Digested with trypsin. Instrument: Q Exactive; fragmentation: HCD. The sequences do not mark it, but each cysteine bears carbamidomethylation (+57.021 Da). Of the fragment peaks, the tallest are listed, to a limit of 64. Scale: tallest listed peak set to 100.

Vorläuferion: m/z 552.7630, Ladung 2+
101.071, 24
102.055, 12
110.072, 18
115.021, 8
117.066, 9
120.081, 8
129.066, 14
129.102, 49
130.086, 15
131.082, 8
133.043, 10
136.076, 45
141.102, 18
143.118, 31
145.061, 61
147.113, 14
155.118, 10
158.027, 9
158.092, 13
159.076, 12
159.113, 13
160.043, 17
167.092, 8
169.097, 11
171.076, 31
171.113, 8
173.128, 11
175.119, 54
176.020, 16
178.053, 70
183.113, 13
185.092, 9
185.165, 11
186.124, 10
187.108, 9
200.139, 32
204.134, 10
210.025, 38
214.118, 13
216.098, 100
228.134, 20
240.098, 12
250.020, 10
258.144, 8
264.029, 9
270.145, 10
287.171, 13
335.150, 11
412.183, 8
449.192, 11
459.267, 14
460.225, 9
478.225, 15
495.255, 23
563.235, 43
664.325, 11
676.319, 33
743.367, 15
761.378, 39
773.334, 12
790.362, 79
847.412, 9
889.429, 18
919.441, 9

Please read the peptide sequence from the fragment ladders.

The uncharged mass of the precursor at m/z 552.7630 (2+) is 1103.511 Da.

y ions: C-terminus first, starting mass water plus a proton (19.018):
y1 175.119: +156.101 = R
y2 335.150: +160.031 = C(+57.02)
y3 449.192: +114.042 = N
y4 563.235: +114.043 = N
y5 676.319: +113.084 = L/I
y6 790.362: +114.043 = N
y7 889.429: +99.067 = V
The gap from the last y ion to the whole peptide (MH+) is 215.09, which corresponds to a mass that would fit N + T, or Q + S

b fragments, read from the N-terminus, starting with one proton (1.007):
b2 145.061: +144.054 = a mass that would fit G + S
b3 216.098: +71.037 = A

These steps get as far as [gap 144.054]AVNLNNCR, leaving the gaps open. I and L are not distinguished.

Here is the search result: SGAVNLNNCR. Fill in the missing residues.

144.054 = SG (calculated 144.053)
Whole peptide: calculated 1103.514 Da, measured 1103.511.

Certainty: 99%
Assignments: 216.098: b3; 790.362: y6; 145.061: b2; 175.119: y1; 563.235: y4; 676.319: y5; 228.134: GAV internal; 889.429: y7; 158.092: y1-17; 773.334: y6-17; 335.150: y2; 449.192: y3; 133.043: C(cam) immonium; 117.066: a2; 412.183: b5-17